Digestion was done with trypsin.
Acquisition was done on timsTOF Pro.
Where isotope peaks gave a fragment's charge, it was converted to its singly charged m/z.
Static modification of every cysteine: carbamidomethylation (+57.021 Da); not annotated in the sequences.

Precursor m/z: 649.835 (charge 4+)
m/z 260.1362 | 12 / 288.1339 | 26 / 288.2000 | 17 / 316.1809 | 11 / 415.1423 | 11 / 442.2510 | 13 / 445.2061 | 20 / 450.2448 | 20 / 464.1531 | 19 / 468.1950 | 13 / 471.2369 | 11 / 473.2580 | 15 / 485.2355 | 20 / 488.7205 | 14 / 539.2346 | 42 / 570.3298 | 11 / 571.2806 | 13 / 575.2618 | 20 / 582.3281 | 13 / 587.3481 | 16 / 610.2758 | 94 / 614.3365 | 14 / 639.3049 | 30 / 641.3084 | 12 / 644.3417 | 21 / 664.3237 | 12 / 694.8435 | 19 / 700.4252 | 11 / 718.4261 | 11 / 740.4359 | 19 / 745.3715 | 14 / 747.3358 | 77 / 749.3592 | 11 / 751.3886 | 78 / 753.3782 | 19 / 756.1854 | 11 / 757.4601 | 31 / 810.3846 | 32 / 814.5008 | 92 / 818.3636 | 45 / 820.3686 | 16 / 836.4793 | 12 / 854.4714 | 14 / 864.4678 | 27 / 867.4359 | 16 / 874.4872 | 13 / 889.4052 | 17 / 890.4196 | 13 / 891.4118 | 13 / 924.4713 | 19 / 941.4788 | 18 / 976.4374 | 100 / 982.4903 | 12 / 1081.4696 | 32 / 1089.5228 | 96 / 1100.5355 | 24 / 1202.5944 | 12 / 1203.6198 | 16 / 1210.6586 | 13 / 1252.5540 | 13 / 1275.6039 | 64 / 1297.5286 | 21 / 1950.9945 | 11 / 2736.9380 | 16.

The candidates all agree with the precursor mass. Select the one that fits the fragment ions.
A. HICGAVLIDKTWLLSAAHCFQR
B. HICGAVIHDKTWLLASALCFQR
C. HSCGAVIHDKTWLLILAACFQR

(A)
Matching the b and y ions to the spectrum gives 17 for A, 5 for B and 4 for C.

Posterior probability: 99%
Annotated peaks: internal TW-CO 260.1362, internal TW 288.1339, y7^2 445.2061, y3 450.2448, b4 468.1950, y8^2 488.7205, b5 539.2346, y4 610.2758, y11^2 694.8435, y12^2 745.3715, y5 747.3358, b7 751.3886, y6 818.3636, a8 836.4793, b15^2 854.4714, b8 864.4678, y7 889.4052, y8 976.4374, y9 1089.5228, y10 1202.5944